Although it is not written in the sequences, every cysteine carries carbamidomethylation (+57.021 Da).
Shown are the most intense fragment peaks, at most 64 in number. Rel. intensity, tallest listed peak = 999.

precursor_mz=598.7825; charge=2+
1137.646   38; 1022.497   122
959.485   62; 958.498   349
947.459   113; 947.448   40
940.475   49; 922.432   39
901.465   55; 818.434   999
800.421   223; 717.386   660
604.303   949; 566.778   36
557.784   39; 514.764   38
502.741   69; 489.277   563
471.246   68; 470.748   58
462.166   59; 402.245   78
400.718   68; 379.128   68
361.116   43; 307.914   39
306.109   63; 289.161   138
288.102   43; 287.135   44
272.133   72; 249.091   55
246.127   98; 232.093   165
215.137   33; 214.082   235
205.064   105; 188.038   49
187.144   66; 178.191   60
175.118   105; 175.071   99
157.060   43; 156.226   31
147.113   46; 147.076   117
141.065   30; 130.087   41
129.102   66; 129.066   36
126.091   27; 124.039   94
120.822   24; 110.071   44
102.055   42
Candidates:
1) SSGM[Oxidation]TLDNISR - 99%
Mods: oxidation on M4
Formula: C46H81N15O20S
Precursor error: +0.1 ppm
Backbone bonds with an ion: 7 of 10
Observed mass: 1195.550 Da
Marked peaks:
1137.646   38 <n/a>; 1022.497   122 <y9>
959.485   62 <n/a>; 958.498   349 <y9-CH4SO>
947.459   113 <y8-H2O>; 947.448   40 <n/a>
940.475   49 <n/a>; 922.432   39 <n/a>
901.465   55 <n/a>; 818.434   999 <y7>
800.421   223 <y7-H2O>; 717.386   660 <y6>
604.303   949 <y5>; 566.778   36 <precursor-CH4SO^2+>
557.784   39 <n/a>; 514.764   38 <n/a>
502.741   69 <y9-H2O^2+>; 489.277   563 <y4>
471.246   68 <n/a>; 470.748   58 <n/a>
462.166   59 <b5-H2O>; 402.245   78 <n/a>
400.718   68 <y7-H2O^2+>; 379.128   68 <b4>
361.116   43 <b4-H2O>; 307.914   39 <n/a>
306.109   63 <int(GM[Oxidation]T)>; 289.161   138 <n/a>
288.102   43 <int(GM[Oxidation]T-H2O)>; 287.135   44 <n/a>
272.133   72 <n/a>; 249.091   55 <int(M[Oxidation]T)>
246.127   98 <n/a>; 232.093   165 <b3>
215.137   33 <int(TL)>; 214.082   235 <b3-H2O>
205.064   105 <int(GM[Oxidation])>; 188.038   49 <n/a>
187.144   66 <int(TL-CO)>; 178.191   60 <n/a>
175.118   105 <y1>; 175.071   99 <b2>
157.060   43 <b2-H2O>; 156.226   31 <n/a>
147.113   46 <n/a>; 147.076   117 <a2>
141.065   30 <n/a>; 130.087   41 <n/a>
129.102   66 <n/a>; 129.066   36 <n/a>
126.091   27 <n/a>; 124.039   94 <n/a>
120.822   24 <n/a>; 110.071   44 <n/a>
102.055   42 <n/a>

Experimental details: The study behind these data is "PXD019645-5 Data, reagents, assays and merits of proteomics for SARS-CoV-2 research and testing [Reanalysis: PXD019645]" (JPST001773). The peptides result from digestion with trypsin. Acquisition was done on Orbitrap Fusion Lumos.